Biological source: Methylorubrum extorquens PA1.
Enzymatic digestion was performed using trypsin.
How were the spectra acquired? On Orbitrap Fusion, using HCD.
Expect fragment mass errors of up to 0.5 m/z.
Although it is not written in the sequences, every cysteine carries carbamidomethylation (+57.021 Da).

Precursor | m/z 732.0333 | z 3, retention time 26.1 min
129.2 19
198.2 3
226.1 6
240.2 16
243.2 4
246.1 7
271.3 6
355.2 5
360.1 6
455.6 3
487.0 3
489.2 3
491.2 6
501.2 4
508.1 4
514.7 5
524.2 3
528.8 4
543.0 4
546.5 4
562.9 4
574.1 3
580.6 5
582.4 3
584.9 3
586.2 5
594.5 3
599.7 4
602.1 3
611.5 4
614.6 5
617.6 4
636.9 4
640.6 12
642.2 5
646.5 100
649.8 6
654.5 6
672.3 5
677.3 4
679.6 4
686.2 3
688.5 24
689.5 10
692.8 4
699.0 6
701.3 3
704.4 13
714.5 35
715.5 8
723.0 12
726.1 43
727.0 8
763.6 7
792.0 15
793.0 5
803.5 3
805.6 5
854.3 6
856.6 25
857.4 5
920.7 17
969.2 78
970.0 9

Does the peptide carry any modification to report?
No, none.

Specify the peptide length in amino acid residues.
Residue count: 21.

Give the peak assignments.
- 360.1: y3 +QGR
- 514.7: y10 2+
- 699.0: y14 2+
- 763.6: y15 2+ +E
- 792.0: y16 2+ +G
- 856.6: y17 2+ +E
- 920.7: y18 2+ +Q
- 969.2: y19 2+ +P
- 646.5: y19 3+
- 355.2: b3 +EKP
- 240.2: b2-H2O
- 726.1: precursor-H2O 3+

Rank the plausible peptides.
1) EKPQEGEVVAVGPGARDDQGR: confident, 99%

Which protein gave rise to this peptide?
Co-chaperonin GroES (groES, B7KWC2), residues 33 to 53.

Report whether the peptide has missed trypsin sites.
Number missed: 1, directly after R16.

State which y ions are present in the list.
y3, y10, y14, y15, y16, y17, y18 and y19.

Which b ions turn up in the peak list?
b3.